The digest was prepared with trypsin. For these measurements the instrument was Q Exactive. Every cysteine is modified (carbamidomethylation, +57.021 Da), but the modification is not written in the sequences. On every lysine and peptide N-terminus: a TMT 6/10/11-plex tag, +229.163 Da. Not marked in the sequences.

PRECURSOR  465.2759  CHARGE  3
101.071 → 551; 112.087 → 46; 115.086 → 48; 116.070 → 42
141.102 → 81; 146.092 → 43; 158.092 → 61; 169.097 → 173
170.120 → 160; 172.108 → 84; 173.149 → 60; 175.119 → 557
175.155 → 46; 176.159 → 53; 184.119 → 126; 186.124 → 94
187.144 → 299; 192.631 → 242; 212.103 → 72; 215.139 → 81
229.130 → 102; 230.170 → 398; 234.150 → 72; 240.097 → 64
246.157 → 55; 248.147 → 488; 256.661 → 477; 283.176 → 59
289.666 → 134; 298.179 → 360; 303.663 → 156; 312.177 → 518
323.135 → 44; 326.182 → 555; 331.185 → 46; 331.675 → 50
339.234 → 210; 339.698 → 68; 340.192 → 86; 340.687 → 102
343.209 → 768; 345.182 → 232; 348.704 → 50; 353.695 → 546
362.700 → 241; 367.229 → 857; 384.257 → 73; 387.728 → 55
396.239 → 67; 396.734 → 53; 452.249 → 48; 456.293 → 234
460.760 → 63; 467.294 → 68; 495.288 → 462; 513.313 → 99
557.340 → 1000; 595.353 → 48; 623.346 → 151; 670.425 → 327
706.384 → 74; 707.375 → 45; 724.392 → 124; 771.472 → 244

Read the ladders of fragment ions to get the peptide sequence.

A neutral mass of 1392.806 Da follows from the precursor at m/z 465.2759 with charge 3+.

y series, read from the C-terminus, starting from water plus a proton (19.018):
y1 175.119: +156.101 = R
y2 246.157: +71.038 = A
y3 343.209: +97.052 = P
y4 456.293: +113.084 = L/I
y5 557.340: +101.047 = T
y6 670.425: +113.085 = L/I
y7 771.472: +101.047 = T
From the last y ion to the whole peptide (MH+): 622.34 = a gap that this step does not resolve

The b ions, taken from the N-terminus, build up from a proton (1.007):
b1 367.229: +366.222 = H with the terminal +229.16
b2 495.288: +128.059 = Q
b3 623.346: +128.058 = Q
b4 724.392: +101.046 = T

Assigned peptide HQQTITIPAR, theoretical mass 1392.804 Da. Telling L from I takes more than these masses.

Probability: 0.99
Peak assignments: 557.34 y_5+; 367.23 b_1+; 343.21 y_3+; 175.12 y_1+; 326.18 y_3-NH3+; 101.07 imm Q; 353.70 b_4-H2O++; 312.18 b_3++; 248.15 b_2++; 495.29 b_2+; 230.17 whole tag; 670.43 y_6+; 187.14 TI-CO internal; 771.47 y_7+; 362.70 b_4++; 456.29 y_4+; 339.23 a_1+; 169.10 PA internal; 303.66 b_3-NH3++; 623.35 b_3+; 184.12 b_1++; 724.39 b_4+; 229.13 y_2-NH3+; 172.11 y_3++; 215.14 TI internal; 141.10 PA-CO internal; 706.38 b_4-H2O+; 467.29 a_2+; 460.76 b_6-H2O++; 158.09 y_1-NH3+; 246.16 y_2+; 595.35 a_3+; 112.09 imm R-NH3